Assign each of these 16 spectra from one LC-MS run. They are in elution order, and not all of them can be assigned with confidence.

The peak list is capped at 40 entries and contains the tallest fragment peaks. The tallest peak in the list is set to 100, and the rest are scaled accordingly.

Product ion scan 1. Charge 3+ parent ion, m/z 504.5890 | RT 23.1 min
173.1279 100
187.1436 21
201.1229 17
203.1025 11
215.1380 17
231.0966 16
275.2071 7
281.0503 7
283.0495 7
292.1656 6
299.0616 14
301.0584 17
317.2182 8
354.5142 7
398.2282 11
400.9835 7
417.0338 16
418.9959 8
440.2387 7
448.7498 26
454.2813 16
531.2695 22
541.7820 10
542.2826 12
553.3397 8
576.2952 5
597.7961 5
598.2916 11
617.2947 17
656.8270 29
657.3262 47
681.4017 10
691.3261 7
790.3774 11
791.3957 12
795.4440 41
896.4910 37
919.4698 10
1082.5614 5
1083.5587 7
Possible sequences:
* TVTEYKVDEDGKK	90%
Chemical formula: C65H106N16O25 | Theoretical neutral mass: 1510.7515 Da | Matched intensity: 21% | Measured neutral mass: 1510.745 Da
Annotation:
173.1279,a2
201.1229,b2
275.2071,y2
576.2952,y5
691.3261,y6
Probable second peptide in the scan: ITNQVHGLK/2 at m/z 505.29, with b2 215.1380, y3 317.2182, y6 681.4017, y7 795.4440, y8 896.4910

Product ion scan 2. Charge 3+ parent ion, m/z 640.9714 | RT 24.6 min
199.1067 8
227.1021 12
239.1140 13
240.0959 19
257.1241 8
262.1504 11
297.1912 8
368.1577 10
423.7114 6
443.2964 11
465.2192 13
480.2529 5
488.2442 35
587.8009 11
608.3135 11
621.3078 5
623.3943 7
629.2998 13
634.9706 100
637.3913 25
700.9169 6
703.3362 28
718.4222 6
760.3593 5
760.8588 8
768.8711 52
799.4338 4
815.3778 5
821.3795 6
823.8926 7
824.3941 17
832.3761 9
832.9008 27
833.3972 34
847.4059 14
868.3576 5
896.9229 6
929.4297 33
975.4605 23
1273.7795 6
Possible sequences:
* QQQPRPEQPESQPESR	99%
Chemical formula: C78H125N27O30 | Theoretical neutral mass: 1919.9086 Da | Matched intensity: 83% | Measured neutral mass: 1919.892 Da
Annotation:
199.1067,internal PE-CO
227.1021,internal PE
239.1140,b2-H2O
240.0959,b2-NH3
257.1241,b2
262.1504,y2
368.1577,b3-NH3
423.7114,b7-H2O++
465.2192,y8++
480.2529,internal PRPE
488.2442,y4
608.3135,internal PRPEQ
621.3078,b5-NH3
634.9706,parent-H2O+++
703.3362,y6
760.3593,y13-NH3++
760.8588,y13-NH3++ isotope
768.8711,y13++
821.3795,b14-H2O++
823.8926,y14-H2O++
824.3941,y14-NH3++
832.3761,y7
832.9008,y14++
833.3972,y14++ isotope
847.4059,b7-NH3
896.9229,y15++
929.4297,y8
975.4605,b8-NH3

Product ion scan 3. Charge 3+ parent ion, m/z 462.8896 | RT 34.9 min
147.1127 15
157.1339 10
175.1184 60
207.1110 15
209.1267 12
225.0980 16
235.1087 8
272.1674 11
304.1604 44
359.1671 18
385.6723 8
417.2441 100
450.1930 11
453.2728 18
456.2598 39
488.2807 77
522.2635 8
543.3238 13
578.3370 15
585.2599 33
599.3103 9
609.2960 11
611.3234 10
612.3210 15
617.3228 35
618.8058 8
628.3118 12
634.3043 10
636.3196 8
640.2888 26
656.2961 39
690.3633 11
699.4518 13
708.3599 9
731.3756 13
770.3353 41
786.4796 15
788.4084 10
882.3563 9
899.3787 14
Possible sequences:
* [-17.0265]-QREEMLEALER	90%
Chemical formula: C57H95N17O21S | Theoretical neutral mass: 1385.6609 Da | Matched intensity: 50% | Measured neutral mass: 1385.647 Da
Annotation:
175.1184,y1
209.1267,y3++
304.1604,y2
385.6723,b6++
417.2441,y3
450.1930,b7++
488.2807,y4
599.3103,y5-H2O
617.3228,y5
770.3353,b6
882.3563,b7-NH3
899.3787,b7

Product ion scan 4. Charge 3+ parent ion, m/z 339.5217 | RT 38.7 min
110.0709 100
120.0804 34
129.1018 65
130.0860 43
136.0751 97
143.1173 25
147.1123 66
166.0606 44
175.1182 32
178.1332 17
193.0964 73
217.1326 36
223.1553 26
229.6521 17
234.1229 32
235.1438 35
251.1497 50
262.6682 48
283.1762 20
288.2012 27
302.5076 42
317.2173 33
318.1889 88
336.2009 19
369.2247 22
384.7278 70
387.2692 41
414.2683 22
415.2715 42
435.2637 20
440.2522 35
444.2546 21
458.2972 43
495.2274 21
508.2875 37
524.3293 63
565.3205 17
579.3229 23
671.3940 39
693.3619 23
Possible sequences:
* M[+15.9949]ERPGLGIK	90%
Chemical formula: C43H77N13O13S | Theoretical neutral mass: 1015.5485 Da | Matched intensity: 20% | Measured neutral mass: 1015.543 Da
Annotation:
129.1018,y1-H2O
130.0860,y1-NH3
147.1123,y1
317.2173,y3
318.1889,parent-CH4SO+++
435.2637,y8++

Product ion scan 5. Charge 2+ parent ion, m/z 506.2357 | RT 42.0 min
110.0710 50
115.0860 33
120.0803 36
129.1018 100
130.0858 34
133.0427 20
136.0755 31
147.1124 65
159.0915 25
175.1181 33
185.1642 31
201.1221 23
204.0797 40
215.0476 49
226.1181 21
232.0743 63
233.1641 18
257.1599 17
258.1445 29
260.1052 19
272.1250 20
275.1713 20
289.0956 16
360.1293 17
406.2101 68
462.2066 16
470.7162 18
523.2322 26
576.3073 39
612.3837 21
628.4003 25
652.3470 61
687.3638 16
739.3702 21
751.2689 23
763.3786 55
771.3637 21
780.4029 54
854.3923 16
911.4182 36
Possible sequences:
* AC[+57.0215]QFVMQK	90%
Chemical formula: C43H70N12O12S2 | Theoretical neutral mass: 1010.4678 Da | Matched intensity: 56% | Measured neutral mass: 1010.457 Da
Annotation:
120.0803,immonium F
129.1018,y1-H2O
130.0858,y1-NH3
133.0427,immonium C(cam)
147.1124,y1
204.0797,a2
232.0743,b2
257.1599,y2-H2O
258.1445,y2-NH3
260.1052,internal MQ
275.1713,y2
289.0956,internal C[+57.0215]Q
360.1293,b3
406.2101,y3
462.2066,y7-NH3++
470.7162,y7++
652.3470,y5
763.3786,y6-NH3
780.4029,y6
Probable second peptide in the scan: VGDYGSLSGR/2 at m/z 505.75, with y1 175.1181, b3 272.1250, y6 576.3073, y7 739.3702, y8 854.3923, y9 911.4182

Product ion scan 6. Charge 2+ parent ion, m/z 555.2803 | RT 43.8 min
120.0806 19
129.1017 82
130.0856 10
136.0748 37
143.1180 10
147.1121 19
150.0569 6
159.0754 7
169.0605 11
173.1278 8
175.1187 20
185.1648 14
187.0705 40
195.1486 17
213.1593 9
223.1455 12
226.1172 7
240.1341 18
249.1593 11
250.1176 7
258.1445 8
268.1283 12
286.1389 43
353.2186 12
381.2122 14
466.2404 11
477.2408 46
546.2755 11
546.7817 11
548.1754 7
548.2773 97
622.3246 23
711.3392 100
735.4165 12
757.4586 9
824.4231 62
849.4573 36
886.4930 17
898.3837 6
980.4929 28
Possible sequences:
* EGVLYAGSGTR	99%
Chemical formula: C47H76N14O17 | Theoretical neutral mass: 1108.5513 Da | Matched intensity: 59% | Measured neutral mass: 1108.546 Da
Annotation:
136.0748,immonium Y
159.0754,a2
169.0605,b2-H2O
175.1187,y1
185.1648,internal VL-CO
187.0705,b2
213.1593,internal VL
258.1445,a3
268.1283,b3-H2O
286.1389,b3
381.2122,b4-H2O
477.2408,y5
546.2755,parent-H2O++
546.7817,parent-H2O++ isotope
548.2773,y6
711.3392,y7
824.4231,y8
Probable second peptide in the scan: KMNLGVGAYR/2 at m/z 554.80, with y4 466.2404, y6 622.3246, y7 735.4165, y8 849.4573, y9 980.4929

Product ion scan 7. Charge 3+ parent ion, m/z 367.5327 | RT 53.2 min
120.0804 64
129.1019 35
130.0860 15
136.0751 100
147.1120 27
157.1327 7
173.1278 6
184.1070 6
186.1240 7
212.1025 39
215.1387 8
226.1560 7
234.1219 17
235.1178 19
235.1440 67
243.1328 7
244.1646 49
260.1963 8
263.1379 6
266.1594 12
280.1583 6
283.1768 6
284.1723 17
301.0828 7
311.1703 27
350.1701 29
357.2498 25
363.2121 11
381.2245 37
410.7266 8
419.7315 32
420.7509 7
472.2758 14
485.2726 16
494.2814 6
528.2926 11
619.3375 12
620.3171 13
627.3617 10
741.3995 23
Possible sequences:
* YVPNVFPHK	99%
Chemical formula: C54H77N13O12 | Theoretical neutral mass: 1099.5815 Da | Matched intensity: 69% | Measured neutral mass: 1099.576 Da
Annotation:
120.0804,immonium F
129.1019,y1-H2O
130.0860,y1-NH3
136.0751,immonium Y
147.1120,y1
184.1070,internal PN-CO
212.1025,internal PN
235.1178,internal PH
235.1440,a2
263.1379,b2
266.1594,y2-H2O
280.1583,y7+++
284.1723,y2
311.1703,internal VPN
363.2121,y3-H2O
381.2245,y3
419.7315,y7++
528.2926,y4
627.3617,y5
741.3995,y6

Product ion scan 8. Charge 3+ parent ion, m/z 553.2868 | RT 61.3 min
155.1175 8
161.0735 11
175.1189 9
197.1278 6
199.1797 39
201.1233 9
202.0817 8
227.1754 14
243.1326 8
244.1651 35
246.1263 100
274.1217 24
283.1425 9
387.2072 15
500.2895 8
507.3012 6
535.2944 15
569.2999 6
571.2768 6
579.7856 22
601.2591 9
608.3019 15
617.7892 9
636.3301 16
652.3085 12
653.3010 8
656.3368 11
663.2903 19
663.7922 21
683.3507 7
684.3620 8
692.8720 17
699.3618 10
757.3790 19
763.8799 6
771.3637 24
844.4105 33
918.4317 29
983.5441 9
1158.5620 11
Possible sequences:
* C[+57.0215]ILLSNLSTSSHTPK	99%
Chemical formula: C70H120N20O24S | Theoretical neutral mass: 1656.8505 Da | Matched intensity: 63% | Measured neutral mass: 1656.839 Da
Annotation:
199.1797,internal IL-CO
201.1233,internal LS
202.0817,internal SN
227.1754,internal IL
244.1651,y2
246.1263,a2
274.1217,b2
387.2072,b3
500.2895,b4
569.2999,y5
571.2768,y11-NH3++
579.7856,y11++
636.3301,y12++
656.3368,y6
683.3507,b6-H2O
684.3620,y13-NH3++
692.8720,y13++
757.3790,y7
844.4105,y8
1158.5620,y11

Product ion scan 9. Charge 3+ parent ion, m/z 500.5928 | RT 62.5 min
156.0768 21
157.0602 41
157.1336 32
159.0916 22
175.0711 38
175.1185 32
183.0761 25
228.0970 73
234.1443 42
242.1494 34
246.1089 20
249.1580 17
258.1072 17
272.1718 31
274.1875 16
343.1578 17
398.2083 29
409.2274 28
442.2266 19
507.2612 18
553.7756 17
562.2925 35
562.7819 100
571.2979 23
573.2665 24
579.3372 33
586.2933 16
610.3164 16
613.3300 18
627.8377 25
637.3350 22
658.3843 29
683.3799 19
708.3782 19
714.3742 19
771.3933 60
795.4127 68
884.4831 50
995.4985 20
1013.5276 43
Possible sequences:
* SSALQEIGTHLESK	99%
Chemical formula: C63H106N18O24 | Theoretical neutral mass: 1498.7627 Da | Matched intensity: 55% | Measured neutral mass: 1498.757 Da
Annotation:
157.0602,b2-H2O
175.0711,b2
228.0970,b3-H2O
234.1443,y2
242.1494,internal LQ
246.1089,b3
258.1072,internal QE
442.2266,internal ALQE
507.2612,y9++
562.2925,y10-H2O++
562.7819,y10-NH3++
571.2979,y10++
613.3300,y5
627.8377,y11++
714.3742,y6
771.3933,y7
884.4831,y8
1013.5276,y9

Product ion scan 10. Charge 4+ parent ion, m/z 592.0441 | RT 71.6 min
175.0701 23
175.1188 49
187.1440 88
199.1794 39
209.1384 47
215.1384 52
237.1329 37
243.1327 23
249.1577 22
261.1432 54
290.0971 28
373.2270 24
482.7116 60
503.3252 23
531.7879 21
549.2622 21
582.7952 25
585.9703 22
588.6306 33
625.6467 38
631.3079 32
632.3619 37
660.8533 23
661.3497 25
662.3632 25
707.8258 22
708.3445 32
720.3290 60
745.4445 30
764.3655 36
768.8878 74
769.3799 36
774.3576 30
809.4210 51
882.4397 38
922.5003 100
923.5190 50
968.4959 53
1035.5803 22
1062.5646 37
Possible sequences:
* SSDALQGDKQC[+57.0215]LSTELESLKR	90%
Chemical formula: C96H165N29O38S | Theoretical neutral mass: 2364.1591 Da | Matched intensity: 26% | Measured neutral mass: 2364.147 Da
Annotation:
175.0701,b2
175.1188,y1
249.1577,y6+++
290.0971,b3
373.2270,y6++
503.3252,y4
531.7879,y9++
588.6306,y15+++
631.3079,y16+++
632.3619,y5
745.4445,y6
882.4397,y15++
1062.5646,y9

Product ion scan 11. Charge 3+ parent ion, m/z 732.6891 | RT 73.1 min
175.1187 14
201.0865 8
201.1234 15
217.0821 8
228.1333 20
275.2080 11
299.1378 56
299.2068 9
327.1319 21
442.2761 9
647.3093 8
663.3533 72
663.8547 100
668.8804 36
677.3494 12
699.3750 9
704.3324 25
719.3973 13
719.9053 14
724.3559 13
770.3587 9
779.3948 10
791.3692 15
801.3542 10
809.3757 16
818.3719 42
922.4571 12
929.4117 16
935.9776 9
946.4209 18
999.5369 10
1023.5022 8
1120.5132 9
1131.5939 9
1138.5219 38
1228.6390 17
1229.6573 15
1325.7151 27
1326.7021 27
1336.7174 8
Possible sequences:
* YYAELC[+57.0215]APPGNSDLEQLKK	90%
Chemical formula: C97H150N24O32S | Theoretical neutral mass: 2195.0569 Da | Matched intensity: 40% | Measured neutral mass: 2195.045 Da
Annotation:
275.2080,y2
299.1378,a2
327.1319,b2
663.3533,y12++
663.8547,y12++ isotope
770.3587,y14-NH3++
1131.5939,y10
1228.6390,y11
1325.7151,y12

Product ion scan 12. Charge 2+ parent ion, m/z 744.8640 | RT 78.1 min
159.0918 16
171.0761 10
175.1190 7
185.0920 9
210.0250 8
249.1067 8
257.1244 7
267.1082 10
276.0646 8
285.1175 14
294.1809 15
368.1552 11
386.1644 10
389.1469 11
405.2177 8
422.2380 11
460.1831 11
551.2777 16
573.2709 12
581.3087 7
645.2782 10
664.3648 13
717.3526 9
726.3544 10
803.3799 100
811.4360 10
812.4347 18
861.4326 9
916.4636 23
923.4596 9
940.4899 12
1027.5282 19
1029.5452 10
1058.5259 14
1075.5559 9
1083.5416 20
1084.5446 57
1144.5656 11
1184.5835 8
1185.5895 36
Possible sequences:
* LAC[+57.0215]DLLPC[+57.0215]NSGLR	90%
Chemical formula: C61H105N19O20S2 | Theoretical neutral mass: 1487.7225 Da | Matched intensity: 30% | Measured neutral mass: 1487.713 Da
Annotation:
175.1190,y1
389.1469,internal C[+57.0215]DL
460.1831,b4
573.2709,b5
803.3799,y7
916.4636,y8
1029.5452,y9
1144.5656,y10
Probable second peptide in the scan: GGSTTGSQFLEQFK/2 at m/z 743.86, with y2 294.1809, y3 422.2380, y4 551.2777, y5 664.3648, y6 811.4360, y9 1083.5416, y10 1184.5835

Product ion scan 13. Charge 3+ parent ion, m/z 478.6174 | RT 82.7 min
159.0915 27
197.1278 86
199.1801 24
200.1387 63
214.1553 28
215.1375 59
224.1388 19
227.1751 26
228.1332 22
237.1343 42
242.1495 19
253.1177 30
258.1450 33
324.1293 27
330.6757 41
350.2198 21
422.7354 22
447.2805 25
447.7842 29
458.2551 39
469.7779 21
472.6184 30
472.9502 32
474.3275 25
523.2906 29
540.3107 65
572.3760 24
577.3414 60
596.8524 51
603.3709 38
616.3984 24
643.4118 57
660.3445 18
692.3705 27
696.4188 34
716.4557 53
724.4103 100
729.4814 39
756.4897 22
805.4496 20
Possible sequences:
* QLLGEHLAAILQK	99%
Chemical formula: C65H112N18O18 | Theoretical neutral mass: 1432.8402 Da | Matched intensity: 40% | Measured neutral mass: 1432.830 Da
Annotation:
214.1553,a2
224.1388,b2-H2O
242.1495,b2
258.1450,y2-NH3
324.1293,internal GEH
330.6757,b6-H2O++
422.7354,b8-H2O++
447.2805,y8++
458.2551,b9-H2O++
472.6184,parent-H2O+++
472.9502,parent-NH3+++
523.2906,b5-H2O
540.3107,y10++
572.3760,y5
596.8524,y11++
643.4118,y6
660.3445,b6-H2O
756.4897,y7

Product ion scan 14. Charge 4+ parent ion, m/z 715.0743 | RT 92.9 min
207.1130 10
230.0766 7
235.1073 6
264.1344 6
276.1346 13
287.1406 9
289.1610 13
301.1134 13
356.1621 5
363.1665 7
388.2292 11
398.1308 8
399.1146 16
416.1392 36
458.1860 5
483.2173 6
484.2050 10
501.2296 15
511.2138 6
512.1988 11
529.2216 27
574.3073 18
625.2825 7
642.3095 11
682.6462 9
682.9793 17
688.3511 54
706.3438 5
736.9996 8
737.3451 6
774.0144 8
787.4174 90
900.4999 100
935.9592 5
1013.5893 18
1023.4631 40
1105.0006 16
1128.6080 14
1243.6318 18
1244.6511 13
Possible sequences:
* [+42.0106]-MLSFQYPDVYRDETSVQDYHGHK	60%
Measured neutral mass: 2856.268 Da
Annotation:
287.1406,b2
356.1621,b3-H2O
682.6462,y17+++
682.9793,y17+++ isotope
736.9996,y18+++
1023.4631,y17++
1105.0006,y18++
Probable second peptide in the scan: ANDDIIVNWVNR/2 at m/z 714.86, with y2 289.1610, b3 301.1134, y3 388.2292, b4 416.1392, b5 529.2216, y4 574.3073, b6 642.3095, y5 688.3511, y6 787.4174, y7 900.4999, y8 1013.5893, y9 1128.6080, y10 1243.6318

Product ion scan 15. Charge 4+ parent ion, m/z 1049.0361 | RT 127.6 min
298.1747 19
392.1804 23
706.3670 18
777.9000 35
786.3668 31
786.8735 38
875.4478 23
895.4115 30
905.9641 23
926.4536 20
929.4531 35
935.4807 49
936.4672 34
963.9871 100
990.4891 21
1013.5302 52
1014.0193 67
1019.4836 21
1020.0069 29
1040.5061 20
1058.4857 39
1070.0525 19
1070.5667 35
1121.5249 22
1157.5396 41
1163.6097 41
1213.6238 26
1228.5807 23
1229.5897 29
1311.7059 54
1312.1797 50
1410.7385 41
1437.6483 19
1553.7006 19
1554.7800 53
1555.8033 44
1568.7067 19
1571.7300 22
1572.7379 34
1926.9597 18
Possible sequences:
* EALDHTVEYVAQNTPVTWLVGPFAPGITEKPLEEEKQG	90%
Chemical formula: C190H290N46O61 | Theoretical neutral mass: 4192.1005 Da | Matched intensity: 65% | Measured neutral mass: 4192.115 Da
Annotation:
298.1747,internal TPV
392.1804,internal VEY
777.9000,y14++
786.3668,b14++
786.8735,b14++ isotope
895.4115,b8
929.4531,y8
935.4807,y17++
963.9871,y18++
1013.5302,y19++
1019.4836,b18-NH3++
1040.5061,y9-NH3
1058.4857,b9
1070.0525,y20++
1157.5396,b10
1213.6238,y22++
1228.5807,b11
1229.5897,b11 isotope
1311.7059,y24++
1410.7385,y26-NH3++
1553.7006,b14-H2O
1554.7800,y14
1571.7300,b14
1572.7379,b14 isotope
1926.9597,y18

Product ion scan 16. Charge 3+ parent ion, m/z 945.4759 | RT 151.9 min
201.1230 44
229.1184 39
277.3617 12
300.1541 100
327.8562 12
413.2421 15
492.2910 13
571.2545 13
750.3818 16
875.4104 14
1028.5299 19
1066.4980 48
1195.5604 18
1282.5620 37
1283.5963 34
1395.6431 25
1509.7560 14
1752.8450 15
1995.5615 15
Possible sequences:
* DIALPIEAC[+57.0215]VLMLLSEGMQEEGLFR	90%
Chemical formula: C124H204N30O39S3 | Theoretical neutral mass: 2833.4064 Da | Matched intensity: 76% | Measured neutral mass: 2833.406 Da
Annotation:
201.1230,a2
229.1184,b2
300.1541,b3
413.2421,b4
492.2910,y4
571.2545,internal PIEAC[+57.0215]
750.3818,y6
1066.4980,y9
1195.5604,y10
1282.5620,y11
1395.6431,y12
1752.8450,y15

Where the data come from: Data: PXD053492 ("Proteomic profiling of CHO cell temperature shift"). The sample originates from Cricetulus griseus. The sample: strain: CHO-K1 (monoclonal antibody producing); material: cells; medium: SFM-II; treatment: temperature shift to 31 °C. The protease here was trypsin. Instrument: Orbitrap Eclipse, HCD.